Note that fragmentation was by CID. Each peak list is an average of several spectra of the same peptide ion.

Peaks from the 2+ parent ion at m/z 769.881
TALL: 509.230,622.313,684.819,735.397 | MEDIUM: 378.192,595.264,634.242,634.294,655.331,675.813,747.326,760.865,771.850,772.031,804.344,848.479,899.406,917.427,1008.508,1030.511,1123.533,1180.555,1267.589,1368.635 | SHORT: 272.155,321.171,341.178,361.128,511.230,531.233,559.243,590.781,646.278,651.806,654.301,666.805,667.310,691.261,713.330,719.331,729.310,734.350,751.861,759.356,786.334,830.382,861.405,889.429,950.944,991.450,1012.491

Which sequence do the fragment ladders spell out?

The precursor has m/z 769.881 and charge 2+, which gives a neutral mass of 1537.747 Da.

y ladder, starting at 19.018 for water plus a proton, read from the C-terminus:
y? 321.171: +302.153 = residues left unassigned
y? 378.192: +57.021 = G
y? 509.230: +131.038 = M
y? 622.313: +113.083 = L/I
y? 735.397: +113.084 = L/I
y? 848.479: +113.082 = L/I
y? 1008.508: +160.029 = a gap, perhaps C + G
y? 1123.533: +115.025 = D
y? 1180.555: +57.022 = G
y? 1267.589: +87.034 = S
y? 1368.635: +101.046 = T
MH+ exceeds the last y ion by 170.12, corresponding to a gap, perhaps A + V, or G + L/I

b series from the N-terminal end, starting value H+ (1.007):
b? 272.155: +271.148 = a gap, perhaps D + R
b? 531.233: +259.078 = residues left unassigned
b? 691.261: +160.028 = a gap, perhaps C + G
b? 804.344: +113.083 = L/I
b? 917.427: +113.083 = L/I
b? 1030.511: +113.084 = L/I

Partial sequence: (170.12 Da)TSGD(160.028 Da)LLLMG(302.153 Da). L stands for leucine or isoleucine, which have the same mass.

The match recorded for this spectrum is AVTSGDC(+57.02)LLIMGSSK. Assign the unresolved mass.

170.12: AV, 170.106 by calculation
160.028: C(+57.02), 160.031 by calculation
302.153: SSK, 302.159 by calculation
Its calculated mass is 1537.748 Da, and the precursor gives 1537.747.

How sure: very strong, 99%
Peak identities: 272.155: b3, 321.171: y3, 341.178: b4-18, 361.128: internal TSGD, 378.192: y4, 509.230: y5, 531.233: b6, 590.781: y11^2, 622.313: y6, 634.294: y12^2, 675.813: y13-18^2, 684.819: y13^2, 691.261: b7, 734.350: y14^2, 735.397: y7, 760.865: precursor-18^2, 786.334: b8-18, 804.344: b8, 848.479: y8, 889.429: a9, 917.427: b9, 1008.508: y9, 1012.491: b10-18, 1030.511: b10, 1123.533: y10, 1180.555: y11, 1267.589: y12, 1368.635: y13